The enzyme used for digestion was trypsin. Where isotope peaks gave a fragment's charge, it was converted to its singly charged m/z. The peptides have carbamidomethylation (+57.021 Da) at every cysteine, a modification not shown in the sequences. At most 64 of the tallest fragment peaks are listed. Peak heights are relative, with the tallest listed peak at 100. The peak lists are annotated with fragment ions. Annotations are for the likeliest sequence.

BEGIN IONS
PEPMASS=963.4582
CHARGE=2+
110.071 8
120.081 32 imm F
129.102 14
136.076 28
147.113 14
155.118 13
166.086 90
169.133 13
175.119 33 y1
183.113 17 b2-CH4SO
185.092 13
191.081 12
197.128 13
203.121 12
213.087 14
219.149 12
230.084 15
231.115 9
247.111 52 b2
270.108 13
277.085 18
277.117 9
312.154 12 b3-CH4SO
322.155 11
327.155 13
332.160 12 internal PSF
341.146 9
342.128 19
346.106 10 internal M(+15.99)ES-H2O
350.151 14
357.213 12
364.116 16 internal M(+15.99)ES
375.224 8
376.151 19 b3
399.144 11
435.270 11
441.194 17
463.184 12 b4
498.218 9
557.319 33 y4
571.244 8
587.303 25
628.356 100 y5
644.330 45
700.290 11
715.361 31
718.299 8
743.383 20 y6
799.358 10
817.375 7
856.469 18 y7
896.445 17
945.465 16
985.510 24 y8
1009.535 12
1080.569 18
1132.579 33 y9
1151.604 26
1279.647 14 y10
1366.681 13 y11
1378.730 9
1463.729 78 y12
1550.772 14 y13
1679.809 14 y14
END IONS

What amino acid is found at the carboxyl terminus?
It is arginine (R).

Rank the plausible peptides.
VM(+15.99)ESPSFFELDAPVWR
P(correct): 99%
Close rivals: none in contention

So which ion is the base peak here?
Ion: y5. m/z: 628.356. Corresponds to the last 5 residues (APVWR), charge 1+.

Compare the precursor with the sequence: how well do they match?
The deviation from the calculated m/z of 963.4587 is -0.6 ppm.

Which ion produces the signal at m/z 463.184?
The ion b4 accounts for m/z 463.184: the first 4 residues (VMES), charge 1+.